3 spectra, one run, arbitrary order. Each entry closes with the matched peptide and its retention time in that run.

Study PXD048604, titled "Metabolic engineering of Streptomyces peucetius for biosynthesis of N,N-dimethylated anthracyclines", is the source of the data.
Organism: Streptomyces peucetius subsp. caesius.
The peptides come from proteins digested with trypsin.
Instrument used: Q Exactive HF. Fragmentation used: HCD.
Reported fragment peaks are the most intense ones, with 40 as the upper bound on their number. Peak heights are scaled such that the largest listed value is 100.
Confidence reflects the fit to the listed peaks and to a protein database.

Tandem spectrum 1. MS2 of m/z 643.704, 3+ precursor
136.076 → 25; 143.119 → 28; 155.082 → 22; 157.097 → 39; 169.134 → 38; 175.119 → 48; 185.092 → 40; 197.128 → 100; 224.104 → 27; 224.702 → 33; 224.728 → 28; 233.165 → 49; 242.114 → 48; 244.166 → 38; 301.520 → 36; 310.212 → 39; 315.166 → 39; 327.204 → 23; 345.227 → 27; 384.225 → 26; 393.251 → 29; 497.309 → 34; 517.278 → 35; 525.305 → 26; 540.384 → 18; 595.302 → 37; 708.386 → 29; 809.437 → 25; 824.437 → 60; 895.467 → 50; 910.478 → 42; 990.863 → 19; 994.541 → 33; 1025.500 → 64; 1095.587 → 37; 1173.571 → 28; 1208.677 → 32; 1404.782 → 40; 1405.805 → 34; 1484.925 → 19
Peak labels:
  175.119 y1
  345.227 y3
  517.278 y5
  824.437 y8
  895.467 y9
  994.541 y10
  1095.587 y11
  1208.677 y12
  1404.782 y14
  185.092 b2
  242.114 b3
  525.305 b6
  224.104 b3-H2O
  157.097 a2
  497.309 a6
  310.212 internal IPV
  315.166 internal SGLG
Peptide call: PSGLGIPVITVAGHLGDAVR
Probability correct: 0.99
Retention time: 61.1 min

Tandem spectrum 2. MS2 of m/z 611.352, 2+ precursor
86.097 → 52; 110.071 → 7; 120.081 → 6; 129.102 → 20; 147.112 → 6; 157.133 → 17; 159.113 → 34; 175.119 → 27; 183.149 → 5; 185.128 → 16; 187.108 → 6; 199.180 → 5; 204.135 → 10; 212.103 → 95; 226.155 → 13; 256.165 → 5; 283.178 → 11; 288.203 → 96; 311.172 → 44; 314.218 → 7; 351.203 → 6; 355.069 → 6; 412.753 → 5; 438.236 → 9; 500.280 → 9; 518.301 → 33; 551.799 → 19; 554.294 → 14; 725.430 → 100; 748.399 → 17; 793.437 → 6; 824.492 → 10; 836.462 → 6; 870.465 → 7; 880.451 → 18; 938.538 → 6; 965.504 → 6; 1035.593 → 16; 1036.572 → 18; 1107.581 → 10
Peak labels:
  175.119 y1
  288.203 y2
  500.280 y4
  725.430 y6
  824.492 y7
  412.753 y7++
  938.538 y8
  1035.593 y9
  518.301 y9++
  187.108 b2
  159.113 a2
  256.165 a3
  212.103 internal PN
  226.155 internal PK
  311.172 internal VPN
  438.236 internal PKPD
  86.097 immonium L/I
Peptide call: SVPNVPKPDLR
Probability correct: 0.99
Retention time: 32.8 min

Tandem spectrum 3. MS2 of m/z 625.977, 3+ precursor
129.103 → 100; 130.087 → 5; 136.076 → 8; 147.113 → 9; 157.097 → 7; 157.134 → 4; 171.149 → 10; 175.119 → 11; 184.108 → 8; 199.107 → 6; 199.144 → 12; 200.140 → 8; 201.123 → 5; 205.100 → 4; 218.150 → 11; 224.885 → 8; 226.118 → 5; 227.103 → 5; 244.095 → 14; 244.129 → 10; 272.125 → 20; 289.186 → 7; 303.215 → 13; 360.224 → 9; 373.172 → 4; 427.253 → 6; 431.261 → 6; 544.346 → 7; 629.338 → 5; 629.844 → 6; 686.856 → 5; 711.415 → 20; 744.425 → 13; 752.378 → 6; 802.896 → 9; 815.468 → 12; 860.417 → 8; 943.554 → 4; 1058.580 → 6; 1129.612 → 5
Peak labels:
  147.113 y1
  218.150 y2
  289.186 y3
  360.224 y4
  431.261 y5
  544.346 y6
  744.425 y8
  815.468 y9
  943.554 y10
  1058.580 y11
  1129.612 y12
  629.338 y14++
  686.856 y15++
  752.378 y16++
  802.896 y17++
  860.417 y18++
  157.097 b1
  272.125 b2
  373.172 b3
  130.087 y1-NH3
  200.140 y2-H2O
  201.123 y2-NH3
  129.103 a1
  244.129 a2
  244.095 internal DGA
  629.844 y14++ isotope
Peptide call: (+57.02)-VDTMDGAADKAAELAAAAK
Probability correct: 0.85
Retention time: 43.6 min